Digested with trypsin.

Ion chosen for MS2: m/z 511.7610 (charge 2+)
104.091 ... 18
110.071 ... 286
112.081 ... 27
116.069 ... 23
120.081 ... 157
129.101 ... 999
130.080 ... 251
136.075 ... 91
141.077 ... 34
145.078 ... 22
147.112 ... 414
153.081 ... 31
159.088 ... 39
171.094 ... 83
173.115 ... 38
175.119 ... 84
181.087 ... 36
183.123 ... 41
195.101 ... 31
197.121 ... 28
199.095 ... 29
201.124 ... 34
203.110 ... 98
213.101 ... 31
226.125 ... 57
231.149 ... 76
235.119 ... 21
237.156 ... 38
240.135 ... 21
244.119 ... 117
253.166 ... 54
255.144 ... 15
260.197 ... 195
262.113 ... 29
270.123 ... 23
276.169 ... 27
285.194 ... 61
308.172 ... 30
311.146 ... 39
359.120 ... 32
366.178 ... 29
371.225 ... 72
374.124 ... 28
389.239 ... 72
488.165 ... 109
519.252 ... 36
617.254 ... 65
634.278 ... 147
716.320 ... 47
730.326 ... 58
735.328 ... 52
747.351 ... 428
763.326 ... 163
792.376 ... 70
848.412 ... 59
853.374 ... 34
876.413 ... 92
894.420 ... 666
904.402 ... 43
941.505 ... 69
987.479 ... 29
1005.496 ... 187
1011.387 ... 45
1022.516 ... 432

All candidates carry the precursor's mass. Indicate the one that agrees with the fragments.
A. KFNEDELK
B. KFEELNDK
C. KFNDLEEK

Candidate A.

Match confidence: very high
Interpreted peaks: 120.081 [imm. F] | 129.101 [y1-18] | 147.112 [y1] | 244.119 [y4-17^2+] | 260.197 [y2] | 276.169 [b2] | 359.120 [int. NED] | 371.225 [y3-18] | 389.239 [y3] | 488.165 [int. NEDE] | 519.252 [b4] | 617.254 [b5-17] | 634.278 [b5] | 730.326 [y6-17] | 735.328 [a6] | 747.351 [y6] | 763.326 [b6] | 848.412 [a7] | 876.413 [b7] | 894.420 [y7] | 1022.516 [parent]